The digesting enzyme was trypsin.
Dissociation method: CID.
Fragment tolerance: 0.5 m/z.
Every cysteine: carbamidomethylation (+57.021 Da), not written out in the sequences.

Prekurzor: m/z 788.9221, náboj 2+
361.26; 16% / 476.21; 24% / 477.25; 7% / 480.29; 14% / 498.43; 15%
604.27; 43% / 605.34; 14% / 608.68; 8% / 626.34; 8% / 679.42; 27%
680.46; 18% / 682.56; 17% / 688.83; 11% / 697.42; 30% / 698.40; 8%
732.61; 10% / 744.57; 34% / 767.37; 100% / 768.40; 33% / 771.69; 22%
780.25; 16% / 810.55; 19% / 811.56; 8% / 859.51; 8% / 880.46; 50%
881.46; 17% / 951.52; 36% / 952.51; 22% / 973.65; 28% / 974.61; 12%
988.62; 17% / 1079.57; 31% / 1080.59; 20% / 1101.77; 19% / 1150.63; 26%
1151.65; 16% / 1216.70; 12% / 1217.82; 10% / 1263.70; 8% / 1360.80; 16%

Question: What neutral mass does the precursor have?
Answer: Neutral mass = 2 × (m/z − 1.00728) = 1575.830 Da.

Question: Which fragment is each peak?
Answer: {"y(3) +GER": 361.26, "y(4) +D": 476.21, "y(5) +Q": 604.27, "y(6) +Y": 767.37, "y(7) +L": 880.46, "y(8) +A": 951.52, "y(9) +Q": 1079.57, "y(10) +A": 1150.63, "y(11) +L": 1263.70, "y(12)^2+ +L": 688.83, "b(5)": 498.43, "b(6) +Q": 626.34, "b(7) +A": 697.42, "b(8) +L": 810.55, "b(9) +Y": 973.65, "b(10) +Q": 1101.77, "b(11) +D": 1216.70, "b(5)-18": 480.29, "b(7)-18": 679.42, "prec-18^2+": 780.25, "y(4) isotope": 477.25, "y(5) isotope": 605.34, "b(7) isotope": 698.40, "y(6) isotope": 768.40, "b(8) isotope": 811.56, "y(7) isotope": 881.46, "y(8) isotope": 952.51, "b(9) isotope": 974.61, "y(9) isotope": 1080.59, "y(10) isotope": 1151.65, "b(11) isotope": 1217.82}

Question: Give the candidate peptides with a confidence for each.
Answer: SLLLAQALYQDGER, near certain, 99%